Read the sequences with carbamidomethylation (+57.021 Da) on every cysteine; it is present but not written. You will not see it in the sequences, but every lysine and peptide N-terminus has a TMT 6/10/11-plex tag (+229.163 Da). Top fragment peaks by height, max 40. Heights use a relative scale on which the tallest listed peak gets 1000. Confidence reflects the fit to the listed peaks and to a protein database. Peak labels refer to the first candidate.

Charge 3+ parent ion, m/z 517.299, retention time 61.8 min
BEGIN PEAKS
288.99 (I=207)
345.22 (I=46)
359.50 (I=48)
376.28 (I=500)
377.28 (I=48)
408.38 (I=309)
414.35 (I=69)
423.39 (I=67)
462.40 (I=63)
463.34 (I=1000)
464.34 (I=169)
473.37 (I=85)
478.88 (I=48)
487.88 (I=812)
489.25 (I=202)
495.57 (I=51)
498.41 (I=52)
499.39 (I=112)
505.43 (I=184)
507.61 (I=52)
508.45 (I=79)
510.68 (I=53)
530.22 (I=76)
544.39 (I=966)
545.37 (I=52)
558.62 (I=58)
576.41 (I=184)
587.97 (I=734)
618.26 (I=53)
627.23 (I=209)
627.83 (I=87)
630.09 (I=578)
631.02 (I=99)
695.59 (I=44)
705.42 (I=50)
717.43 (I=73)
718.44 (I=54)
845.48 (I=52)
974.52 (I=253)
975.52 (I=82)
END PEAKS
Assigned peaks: 288.99 (y3(2+)); 376.28 (y1); 377.28 (y1+i); 408.38 (y5-H2O(2+)); 414.35 (b2); 423.39 (b6(2+)); 463.34 (y2); 464.34 (y2+i); 478.88 (b7-H2O(2+)); 487.88 (b7(2+)); 544.39 (b8(2+)); 576.41 (y3); 587.97 (b9(2+)); 705.42 (y4); 717.43 (b5); 845.48 (b6); 974.52 (b7); 975.52 (b7+i)
Top hit: LAESSQEISK
Confidence: almost certain, 99%
Close rivals: none close
Calculated monoisotopic mass: 1548.8765 Da
Explained intensity: 71%
Cleavages seen: 6 of 9
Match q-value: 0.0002
Source protein: Methyl-accepting chemotaxis sensory transducer (Synpcc7942_1015, Q31PH4)
Position in protein: 654-663
Observed mass: 1548.875 Da
Order not shown by the fragments: L1-A2, E3-S5

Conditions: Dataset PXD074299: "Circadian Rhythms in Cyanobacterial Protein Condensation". This one is from Synechococcus elongatus PCC 7942 = FACHB-805. Sample conditions: strain: PCC 7942; time: dawn; extract: soluble supernatant fraction. enzyme=trypsin. Spectra were acquired by CID fragmentation; the instrument was Orbitrap Fusion Lumos. The fragment scans are low resolution (about ±0.5 m/z).